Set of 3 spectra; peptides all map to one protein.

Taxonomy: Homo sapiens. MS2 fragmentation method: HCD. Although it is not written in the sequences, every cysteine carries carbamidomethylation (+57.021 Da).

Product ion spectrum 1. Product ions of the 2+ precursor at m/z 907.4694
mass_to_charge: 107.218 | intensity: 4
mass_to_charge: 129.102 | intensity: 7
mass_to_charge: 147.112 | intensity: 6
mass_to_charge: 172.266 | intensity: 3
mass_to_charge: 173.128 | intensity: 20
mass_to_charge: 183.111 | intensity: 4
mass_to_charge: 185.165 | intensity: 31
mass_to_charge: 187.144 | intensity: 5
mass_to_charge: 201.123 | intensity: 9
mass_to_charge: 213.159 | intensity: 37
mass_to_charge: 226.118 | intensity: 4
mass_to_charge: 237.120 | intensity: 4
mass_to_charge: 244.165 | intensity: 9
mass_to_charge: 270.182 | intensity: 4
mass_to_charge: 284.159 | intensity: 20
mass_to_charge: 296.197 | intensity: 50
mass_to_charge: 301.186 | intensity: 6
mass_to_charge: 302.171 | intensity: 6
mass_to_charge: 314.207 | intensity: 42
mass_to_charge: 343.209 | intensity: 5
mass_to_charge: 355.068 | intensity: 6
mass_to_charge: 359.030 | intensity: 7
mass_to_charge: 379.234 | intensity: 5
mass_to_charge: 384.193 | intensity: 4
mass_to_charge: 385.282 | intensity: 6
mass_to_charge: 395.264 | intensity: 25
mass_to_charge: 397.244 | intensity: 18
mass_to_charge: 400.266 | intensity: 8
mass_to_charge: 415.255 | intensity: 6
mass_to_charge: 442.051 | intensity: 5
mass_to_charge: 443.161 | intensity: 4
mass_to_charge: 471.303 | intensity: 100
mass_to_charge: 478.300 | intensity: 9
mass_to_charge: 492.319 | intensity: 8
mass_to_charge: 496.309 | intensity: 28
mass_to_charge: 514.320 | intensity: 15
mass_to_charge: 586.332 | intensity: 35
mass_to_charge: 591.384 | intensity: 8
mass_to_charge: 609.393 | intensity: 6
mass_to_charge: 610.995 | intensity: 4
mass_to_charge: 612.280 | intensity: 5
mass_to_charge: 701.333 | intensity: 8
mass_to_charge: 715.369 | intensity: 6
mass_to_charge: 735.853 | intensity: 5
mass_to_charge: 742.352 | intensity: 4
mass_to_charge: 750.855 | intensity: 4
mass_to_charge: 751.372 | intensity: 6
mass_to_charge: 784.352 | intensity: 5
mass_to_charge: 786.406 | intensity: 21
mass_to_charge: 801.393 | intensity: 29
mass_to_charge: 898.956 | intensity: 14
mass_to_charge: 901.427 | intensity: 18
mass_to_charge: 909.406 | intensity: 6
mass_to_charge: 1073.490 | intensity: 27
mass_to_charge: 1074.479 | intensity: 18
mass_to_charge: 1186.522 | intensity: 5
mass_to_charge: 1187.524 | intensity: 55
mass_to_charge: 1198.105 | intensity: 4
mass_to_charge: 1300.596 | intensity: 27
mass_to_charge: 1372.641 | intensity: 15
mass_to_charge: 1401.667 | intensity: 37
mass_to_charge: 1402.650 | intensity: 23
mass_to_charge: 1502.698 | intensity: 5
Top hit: IVTVTINGDDAEN(deam)ARPK
ID confidence: secure, 99%
Ion assignments: y1-H2O 129.102 | y1 147.112 | internal VT-CO 173.128 | internal VT-H2O 183.111 | a2 185.165 | internal VT 201.123 | b2 213.159 | y2 244.165 | internal TVT-H2O 284.159 | b3-H2O 296.197 | internal TVT 302.171 | b3 314.207 | b4-H2O 395.264 | y3 400.266 | internal TVTI 415.255 | y4 471.303 | b5-H2O 496.309 | b5 514.320 | y5 586.332 | b6-H2O 609.393 | y13^2+ 701.333 | y6 715.369 | y14-NH3^2+ 742.352 | y14^2+ 750.855 | y7 786.406 | y15^2+ 801.393 | parent-NH3^2+ 898.956 | y8 901.427 | y10 1073.490 | y11 1187.524 | y12 1300.596 | y13 1401.667

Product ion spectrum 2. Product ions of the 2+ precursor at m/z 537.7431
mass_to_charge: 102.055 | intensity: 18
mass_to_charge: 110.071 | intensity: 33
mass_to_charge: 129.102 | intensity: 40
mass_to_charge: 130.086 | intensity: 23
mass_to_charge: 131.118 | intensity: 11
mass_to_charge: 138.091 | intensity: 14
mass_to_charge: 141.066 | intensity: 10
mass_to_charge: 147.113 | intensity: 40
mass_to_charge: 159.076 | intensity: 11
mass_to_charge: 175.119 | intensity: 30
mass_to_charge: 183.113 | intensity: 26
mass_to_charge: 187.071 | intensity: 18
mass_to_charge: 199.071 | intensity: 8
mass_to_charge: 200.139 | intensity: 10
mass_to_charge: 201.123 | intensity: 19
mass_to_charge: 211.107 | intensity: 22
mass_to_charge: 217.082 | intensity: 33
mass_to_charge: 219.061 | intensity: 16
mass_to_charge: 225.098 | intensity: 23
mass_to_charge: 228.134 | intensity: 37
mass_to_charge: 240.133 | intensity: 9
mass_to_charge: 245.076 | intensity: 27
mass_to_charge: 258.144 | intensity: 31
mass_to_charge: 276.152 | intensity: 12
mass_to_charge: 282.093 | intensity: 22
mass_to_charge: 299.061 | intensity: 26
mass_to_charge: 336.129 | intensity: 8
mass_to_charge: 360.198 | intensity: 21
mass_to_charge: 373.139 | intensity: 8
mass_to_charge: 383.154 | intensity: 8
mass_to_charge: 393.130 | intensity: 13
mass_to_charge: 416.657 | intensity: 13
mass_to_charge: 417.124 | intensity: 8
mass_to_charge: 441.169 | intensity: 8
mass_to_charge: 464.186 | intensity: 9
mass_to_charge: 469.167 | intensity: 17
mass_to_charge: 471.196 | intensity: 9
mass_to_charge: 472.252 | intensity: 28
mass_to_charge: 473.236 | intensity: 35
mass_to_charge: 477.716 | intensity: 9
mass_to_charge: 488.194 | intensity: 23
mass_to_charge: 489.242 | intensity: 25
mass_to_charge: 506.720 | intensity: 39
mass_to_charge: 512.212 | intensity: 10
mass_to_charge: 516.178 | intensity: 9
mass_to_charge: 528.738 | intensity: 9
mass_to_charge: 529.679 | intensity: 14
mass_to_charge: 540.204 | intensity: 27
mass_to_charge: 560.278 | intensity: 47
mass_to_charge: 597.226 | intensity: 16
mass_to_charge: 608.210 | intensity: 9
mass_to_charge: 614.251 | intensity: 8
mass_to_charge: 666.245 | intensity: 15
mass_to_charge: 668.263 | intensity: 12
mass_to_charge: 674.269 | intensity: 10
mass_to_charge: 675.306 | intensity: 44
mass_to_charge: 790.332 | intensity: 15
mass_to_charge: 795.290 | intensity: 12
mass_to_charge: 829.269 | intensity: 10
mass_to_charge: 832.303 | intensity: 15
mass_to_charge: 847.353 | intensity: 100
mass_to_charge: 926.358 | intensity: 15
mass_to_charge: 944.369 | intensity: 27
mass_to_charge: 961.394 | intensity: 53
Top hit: INGDDAENAR
ID confidence: secure, 99%
Ion assignments: E immonium 102.055 | y1 175.119 | a2 200.139 | b2-NH3 211.107 | b2 228.134 | y3 360.198 | b4-NH3 383.154 | y4 489.242 | parent-H2O^2+ 528.738 | y5 560.278 | y6 675.306 | y7 790.332 | y8 847.353 | y9-NH3 944.369 | y9 961.394

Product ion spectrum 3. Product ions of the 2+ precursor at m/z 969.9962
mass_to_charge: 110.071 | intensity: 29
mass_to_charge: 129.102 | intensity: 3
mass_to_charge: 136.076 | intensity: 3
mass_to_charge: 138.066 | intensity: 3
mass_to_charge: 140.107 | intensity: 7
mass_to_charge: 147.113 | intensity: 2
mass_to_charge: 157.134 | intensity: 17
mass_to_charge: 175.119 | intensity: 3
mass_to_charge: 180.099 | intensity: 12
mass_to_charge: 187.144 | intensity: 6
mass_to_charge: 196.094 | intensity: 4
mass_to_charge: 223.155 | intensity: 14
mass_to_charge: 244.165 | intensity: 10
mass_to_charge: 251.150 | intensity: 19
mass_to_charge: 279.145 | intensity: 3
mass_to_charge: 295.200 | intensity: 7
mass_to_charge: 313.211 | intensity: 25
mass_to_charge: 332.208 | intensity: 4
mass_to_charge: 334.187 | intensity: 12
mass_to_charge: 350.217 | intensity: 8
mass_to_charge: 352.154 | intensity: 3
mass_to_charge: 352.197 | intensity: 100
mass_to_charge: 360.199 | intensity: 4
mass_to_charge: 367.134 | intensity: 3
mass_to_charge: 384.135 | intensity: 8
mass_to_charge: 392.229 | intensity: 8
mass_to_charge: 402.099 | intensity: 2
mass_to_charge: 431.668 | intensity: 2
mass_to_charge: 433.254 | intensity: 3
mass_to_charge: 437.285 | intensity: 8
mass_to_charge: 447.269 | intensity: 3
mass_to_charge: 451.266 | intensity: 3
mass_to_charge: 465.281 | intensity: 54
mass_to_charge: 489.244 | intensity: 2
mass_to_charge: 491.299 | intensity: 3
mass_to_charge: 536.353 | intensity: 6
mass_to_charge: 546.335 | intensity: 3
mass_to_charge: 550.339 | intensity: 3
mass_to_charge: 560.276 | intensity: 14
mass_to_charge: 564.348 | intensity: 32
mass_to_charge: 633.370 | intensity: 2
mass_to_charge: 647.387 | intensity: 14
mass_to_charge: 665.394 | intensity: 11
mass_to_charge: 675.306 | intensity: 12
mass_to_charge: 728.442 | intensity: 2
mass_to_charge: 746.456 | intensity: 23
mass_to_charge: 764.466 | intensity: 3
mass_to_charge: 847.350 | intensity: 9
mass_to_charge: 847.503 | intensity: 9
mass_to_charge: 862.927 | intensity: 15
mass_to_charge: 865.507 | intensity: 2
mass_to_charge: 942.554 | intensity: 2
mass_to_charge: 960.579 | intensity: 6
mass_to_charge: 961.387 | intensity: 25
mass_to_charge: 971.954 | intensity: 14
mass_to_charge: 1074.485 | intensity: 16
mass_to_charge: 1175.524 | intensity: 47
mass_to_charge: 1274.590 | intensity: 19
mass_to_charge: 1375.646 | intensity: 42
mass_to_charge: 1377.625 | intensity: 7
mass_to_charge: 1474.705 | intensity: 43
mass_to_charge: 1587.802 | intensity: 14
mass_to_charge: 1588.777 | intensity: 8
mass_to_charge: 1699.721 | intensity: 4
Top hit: TIHIVTVTINGDDAENAR
ID confidence: secure, 99%
Ion assignments: H immonium 110.071 | y1 175.119 | a2 187.144 | internal IH-CO 223.155 | internal IH 251.150 | b3-H2O 334.187 | internal HIV 350.217 | b3 352.197 | y3 360.199 | a4 437.285 | b4-H2O 447.269 | internal HIVT 451.266 | b4 465.281 | y4 489.244 | a5 536.353 | b5-H2O 546.335 | y5 560.276 | b5 564.348 | b6-H2O 647.387 | b6 665.394 | y6 675.306 | b7-H2O 746.456 | b7 764.466 | y8 847.350 | b8-H2O 847.503 | y16^2+ 862.927 | b8 865.507 | b9-H2O 960.579 | y9 961.387 | y10 1074.485 | y11 1175.524 | y12 1274.590 | y13 1375.646 | y14 1474.705 | y15 1587.802

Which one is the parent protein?
ADP-sugar pyrophosphatase (NUDT5, Q9UKK9).

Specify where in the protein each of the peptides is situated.
TIHIVTVTINGDDAENAR (140-157), IVTVTINGDDAENARPK (143-159), INGDDAENAR (148-157).

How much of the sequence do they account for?
The protein has 219 residues and they cover 20 of them (9%).